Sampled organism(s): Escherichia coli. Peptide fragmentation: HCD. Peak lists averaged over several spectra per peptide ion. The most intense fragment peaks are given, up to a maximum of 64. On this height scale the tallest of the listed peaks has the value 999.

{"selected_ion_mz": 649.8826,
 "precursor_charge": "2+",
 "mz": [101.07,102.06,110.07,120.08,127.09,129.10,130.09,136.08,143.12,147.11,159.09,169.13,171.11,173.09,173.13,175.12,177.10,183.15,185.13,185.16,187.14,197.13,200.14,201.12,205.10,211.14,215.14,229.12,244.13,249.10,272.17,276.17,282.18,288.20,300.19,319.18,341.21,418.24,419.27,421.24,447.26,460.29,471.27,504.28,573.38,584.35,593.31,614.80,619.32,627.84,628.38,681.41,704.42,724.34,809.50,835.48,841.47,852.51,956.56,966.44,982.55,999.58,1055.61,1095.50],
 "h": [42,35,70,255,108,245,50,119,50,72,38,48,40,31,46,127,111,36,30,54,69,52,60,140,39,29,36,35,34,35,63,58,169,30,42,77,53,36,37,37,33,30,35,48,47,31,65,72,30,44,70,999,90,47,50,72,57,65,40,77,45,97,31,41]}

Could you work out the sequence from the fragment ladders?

The precursor sits at m/z 649.8826 with charge 2+, so the neutral mass is 1297.751 Da.

y series from the C-terminal end, starting value H2O + H+ (19.018):
y1 175.12: +156.10 = R
y2 272.17: +97.05 = P
y4 471.27: +199.10 = a gap consistent with A + Q
y5 584.35: +113.08 = L/I
y6 681.41: +97.06 = P
y? 999.58: +318.17 = a gap, left open
Taking the last y ion from MH+ leaves 299.18 = a gap consistent with L/I + W

From a start of one proton (1.007), the b ions read from the N-terminal end:
b2 201.12: +200.11 = a gap consistent with L/I + S, or T + V
b3 300.19: +99.07 = V
b4 447.26: +147.07 = F

The complement of y 681.41 lies 171.10 from b 447.26: K(+43.01)

The steps fix (200.11 Da)VFK(carb)PL(199.10 Da)PR, where a mass stands for residues that they leave open. L stands for leucine or isoleucine, which have the same mass.

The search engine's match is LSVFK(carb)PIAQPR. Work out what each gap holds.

LS weighs 200.116, for the gap of 200.11.
AQ weighs 199.096, for the gap of 199.10.
Peptide mass: 1297.751 Da (calculated).

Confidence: 0.99
Interpreted peaks:
101.07	imm Q
120.08	imm F
173.13	a2
175.12	y1
183.15	int(PI-CO)
185.13	int(IA)
201.12	b2
211.14	int(PI)
272.17	y2
282.18	b3-H2O
300.19	b3
319.18	int(FK(carb))
341.21	y6²⁺
418.24	y7-NH3²⁺
419.27	a4
447.26	b4
471.27	y4
584.35	y5
681.41	y6
835.48	y7-NH3
982.55	y8-NH3
999.58	y8